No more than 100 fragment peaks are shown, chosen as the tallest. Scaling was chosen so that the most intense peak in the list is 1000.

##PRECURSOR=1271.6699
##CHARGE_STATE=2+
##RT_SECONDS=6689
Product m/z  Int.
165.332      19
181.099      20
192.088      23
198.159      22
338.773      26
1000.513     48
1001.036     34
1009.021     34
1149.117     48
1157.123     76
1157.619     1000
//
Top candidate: IPQPLFFINSEYFQYPANIIK
Reliability: about even
Precursor neutral mass: 2541.325 Da
Ion assignments: {"b10": 1157.62}

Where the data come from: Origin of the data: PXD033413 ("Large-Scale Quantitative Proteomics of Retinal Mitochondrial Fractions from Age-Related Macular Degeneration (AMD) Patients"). This one is from Homo sapiens. The sample: material: retinal pigment epithelium, organelle-enriched fraction; clinical group: early AMD (Minnesota Grading System stage 2). The protease used was trypsin. Recorded on Orbitrap Fusion Lumos.